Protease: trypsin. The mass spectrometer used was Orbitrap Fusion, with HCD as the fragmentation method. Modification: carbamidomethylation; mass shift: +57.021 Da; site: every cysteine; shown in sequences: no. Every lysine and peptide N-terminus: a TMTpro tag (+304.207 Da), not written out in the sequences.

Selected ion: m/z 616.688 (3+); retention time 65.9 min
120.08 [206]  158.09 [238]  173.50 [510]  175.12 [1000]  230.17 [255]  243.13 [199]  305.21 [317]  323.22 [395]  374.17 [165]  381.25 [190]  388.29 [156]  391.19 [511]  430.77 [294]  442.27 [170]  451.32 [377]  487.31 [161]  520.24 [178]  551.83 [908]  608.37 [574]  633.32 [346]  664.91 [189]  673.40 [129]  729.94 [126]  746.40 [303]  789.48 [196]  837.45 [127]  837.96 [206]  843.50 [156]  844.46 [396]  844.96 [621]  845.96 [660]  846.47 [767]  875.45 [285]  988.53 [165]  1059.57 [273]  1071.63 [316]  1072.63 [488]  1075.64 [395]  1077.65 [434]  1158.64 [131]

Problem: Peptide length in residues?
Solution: Residues: 13.

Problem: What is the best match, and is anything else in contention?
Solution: {"RQTVALELLESER": "secure"}

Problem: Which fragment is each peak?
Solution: [(175.12, "y1"), (391.19, "y3"), (520.24, "y4"), (633.32, "y5"), (746.40, "y6"), (875.45, "y7"), (988.53, "y8"), (1059.57, "y9"), (1158.64, "y10"), (430.77, "b5++"), (487.31, "b6++"), (551.83, "b7++"), (608.37, "b8++"), (664.91, "b9++"), (158.09, "y1-NH3"), (374.17, "y3-NH3"), (673.40, "b3-NH3"), (843.50, "b5-NH3"), (243.13, "LE internal"), (305.21, "intact tag")]

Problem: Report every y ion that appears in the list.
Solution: y1, y3, y4, y5, y6, y7, y8, y9 and y10.

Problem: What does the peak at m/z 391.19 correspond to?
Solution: m/z 391.19 is due to y3, that is, the last 3 residues (SER), charge 1+.